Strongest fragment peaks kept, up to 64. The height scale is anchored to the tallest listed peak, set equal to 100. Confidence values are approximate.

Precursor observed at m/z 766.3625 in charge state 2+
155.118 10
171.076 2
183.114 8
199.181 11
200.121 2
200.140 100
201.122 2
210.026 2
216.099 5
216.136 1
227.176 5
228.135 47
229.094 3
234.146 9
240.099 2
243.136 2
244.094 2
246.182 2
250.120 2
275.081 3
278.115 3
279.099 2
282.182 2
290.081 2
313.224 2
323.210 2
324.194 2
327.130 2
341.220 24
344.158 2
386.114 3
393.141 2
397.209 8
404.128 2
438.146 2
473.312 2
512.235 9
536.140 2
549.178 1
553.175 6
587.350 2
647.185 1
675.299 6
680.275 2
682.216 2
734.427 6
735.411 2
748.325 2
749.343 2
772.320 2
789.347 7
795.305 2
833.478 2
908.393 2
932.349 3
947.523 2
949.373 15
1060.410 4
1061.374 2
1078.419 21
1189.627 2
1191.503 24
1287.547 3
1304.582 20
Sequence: NILLEC(+57.02)NYDYSK [0.99]
PTMs: carbamidomethylation on C6; Monoisotopic mass: 1530.7024 Da; Precursor mass error: +5.2 ppm; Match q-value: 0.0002; Observed mass: 1530.710 Da
Identified fragments:
155.118 10 unassigned
171.076 2 unassigned
183.114 8 unassigned
199.181 11 internal-IL-CO
200.121 2 unassigned
200.140 100 a2
201.122 2 unassigned
210.026 2 unassigned
216.099 5 unassigned
216.136 1 y2-H2O
227.176 5 internal-IL
228.135 47 b2
229.094 3 unassigned
234.146 9 y2
240.099 2 unassigned
243.136 2 internal-LE
244.094 2 unassigned
246.182 2 unassigned
250.120 2 internal-NY-CO
275.081 3 internal-C(+57.02)N
278.115 3 internal-NY
279.099 2 internal-YD
282.182 2 unassigned
290.081 2 internal-EC(+57.02)
313.224 2 a3
323.210 2 b3-H2O
324.194 2 b3-NH3
327.130 2 unassigned
341.220 24 b3
344.158 2 unassigned
386.114 3 unassigned
393.141 2 internal-NYD
397.209 8 y3
404.128 2 unassigned
438.146 2 internal-C(+57.02)NY
473.312 2 unassigned
512.235 9 y4
536.140 2 unassigned
549.178 1 unassigned
553.175 6 internal-C(+57.02)NYD
587.350 2 unassigned
647.185 1 unassigned
675.299 6 y5
680.275 2 unassigned
682.216 2 unassigned
734.427 6 unassigned
735.411 2 unassigned
748.325 2 unassigned
749.343 2 unassigned
772.320 2 y6-NH3
789.347 7 y6
795.305 2 unassigned
833.478 2 unassigned
908.393 2 unassigned
932.349 3 y7-NH3
947.523 2 unassigned
949.373 15 y7
1060.410 4 y8-H2O
1061.374 2 unassigned
1078.419 21 y8
1189.627 2 unassigned
1191.503 24 y9
1287.547 3 unassigned
1304.582 20 y10

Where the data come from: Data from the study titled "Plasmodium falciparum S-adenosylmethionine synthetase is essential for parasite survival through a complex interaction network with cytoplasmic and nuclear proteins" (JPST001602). The sample: organism: Plasmodium falciparum; strain: NF54; extract: streptavidin pull-down of biotinylated proteins; method: nanoLC-MS/MS Orbitrap Exploris 480 DDA positive mode. The peptides come from proteins digested with trypsin. Acquired with HCD fragmentation.